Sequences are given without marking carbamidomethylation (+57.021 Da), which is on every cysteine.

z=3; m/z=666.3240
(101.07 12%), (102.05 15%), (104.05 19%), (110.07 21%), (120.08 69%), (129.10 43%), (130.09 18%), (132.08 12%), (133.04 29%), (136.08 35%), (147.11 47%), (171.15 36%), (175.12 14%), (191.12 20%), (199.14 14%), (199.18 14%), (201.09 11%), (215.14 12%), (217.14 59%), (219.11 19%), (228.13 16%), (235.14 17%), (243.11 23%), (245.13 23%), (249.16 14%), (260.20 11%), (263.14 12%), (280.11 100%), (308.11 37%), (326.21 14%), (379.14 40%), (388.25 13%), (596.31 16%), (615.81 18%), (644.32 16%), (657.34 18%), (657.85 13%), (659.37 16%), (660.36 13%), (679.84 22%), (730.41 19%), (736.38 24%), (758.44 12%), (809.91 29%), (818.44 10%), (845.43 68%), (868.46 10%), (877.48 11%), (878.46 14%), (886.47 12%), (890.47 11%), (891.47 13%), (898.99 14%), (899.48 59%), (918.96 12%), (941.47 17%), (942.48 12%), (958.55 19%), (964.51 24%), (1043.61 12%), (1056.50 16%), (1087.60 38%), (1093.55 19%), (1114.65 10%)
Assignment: CFAFLAGHESFAAAEGAIK
Confidence: 99%
Modified residues: only the fixed ones
Chemical formula: C91H133N23O26S
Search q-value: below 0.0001
Residues whose order the peaks leave open: A13-E15, G16-A17
Labelled peaks:
(101.07 12%) "n/a", (102.05 15%) "E immonium", (104.05 19%) "n/a", (110.07 21%) "H immonium", (120.08 69%) "F immonium", (129.10 43%) "y1-H2O", (130.09 18%) "y1-NH3", (132.08 12%) "n/a", (133.04 29%) "a1", (136.08 35%) "n/a", (147.11 47%) "y1", (171.15 36%) "n/a", (175.12 14%) "n/a", (191.12 20%) "FA-CO internal", (199.14 14%) "n/a", (199.18 14%) "n/a", (201.09 11%) "AE internal", (215.14 12%) "n/a", (217.14 59%) "n/a", (219.11 19%) "FA internal", (228.13 16%) "n/a", (235.14 17%) "n/a", (243.11 23%) "n/a", (245.13 23%) "n/a", (249.16 14%) "n/a", (260.20 11%) "y2", (263.14 12%) "n/a", (280.11 100%) "a2", (308.11 37%) "b2", (326.21 14%) "n/a", (379.14 40%) "b3", (388.25 13%) "y4", (596.31 16%) "n/a", (615.81 18%) "y12(2+)", (644.32 16%) "y13(2+)", (657.34 18%) "n/a", (657.85 13%) "n/a", (659.37 16%) "y7", (660.36 13%) "n/a", (679.84 22%) "y14(2+)", (730.41 19%) "y8", (736.38 24%) "y15(2+)", (758.44 12%) "n/a", (809.91 29%) "y16(2+)", (818.44 10%) "n/a", (845.43 68%) "y17(2+)", (868.46 10%) "n/a", (877.48 11%) "y9", (878.46 14%) "n/a", (886.47 12%) "n/a", (890.47 11%) "n/a", (891.47 13%) "n/a", (898.99 14%) "n/a", (899.48 59%) "n/a", (918.96 12%) "y18(2+)", (941.47 17%) "n/a", (942.48 12%) "n/a", (958.55 19%) "n/a", (964.51 24%) "y10", (1043.61 12%) "n/a", (1056.50 16%) "n/a", (1087.60 38%) "n/a", (1093.55 19%) "y11", (1114.65 10%) "n/a"

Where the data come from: The digest was prepared with trypsin. The instrument was Orbitrap Exploris 480, and the fragmentation method was HCD.